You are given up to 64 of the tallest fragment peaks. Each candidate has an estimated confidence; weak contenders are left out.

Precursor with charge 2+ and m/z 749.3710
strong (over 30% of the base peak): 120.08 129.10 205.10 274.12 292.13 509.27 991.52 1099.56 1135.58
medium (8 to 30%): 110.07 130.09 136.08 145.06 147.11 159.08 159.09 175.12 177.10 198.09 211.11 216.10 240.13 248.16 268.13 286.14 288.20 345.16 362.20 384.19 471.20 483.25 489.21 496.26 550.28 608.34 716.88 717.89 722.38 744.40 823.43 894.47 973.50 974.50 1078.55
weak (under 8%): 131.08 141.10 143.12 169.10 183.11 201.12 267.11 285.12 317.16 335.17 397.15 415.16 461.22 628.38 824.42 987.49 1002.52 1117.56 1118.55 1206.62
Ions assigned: y1 (147.11), y2 (248.16), y3 (362.20), y4 (509.27), y5 (608.34), y6 (722.38), y7 (823.43), y8 (894.47), y9 (991.52), y9++ (496.26), y10 (1078.55), y11 (1135.58), y12 (1206.62), b2 (205.10), b3 (292.13), y1-H2O (129.10), y1-NH3 (130.09), y9-H2O (973.50), y9-NH3 (974.50), y11-H2O (1117.56), b3-H2O (274.12), b4-H2O (345.16), b6-H2O (489.21), a2 (177.10), SA-CO internal (131.08), PA-CO internal (141.10), GS internal (145.06), SA internal (159.08), PA internal (169.10), TN-H2O internal (198.09), TN internal (216.10), PATN internal (384.19), PATNV internal (483.25), Imm-F (120.08)
Proposed sequence: FGSAGSPATNVFNTK - 99%
Calculated monoisotopic mass: 1496.7260 Da
Mass error: +1.0 ppm
Intensity explained: 66%
Organism: Dreissena polymorpha
Residues whose order the peaks leave open: F1-G2

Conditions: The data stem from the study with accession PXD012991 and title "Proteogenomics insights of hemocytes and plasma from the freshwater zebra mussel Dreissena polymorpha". Taxonomy: Dreissena polymorpha. Digestion of the proteins employed trypsin. Recorded on Q Exactive.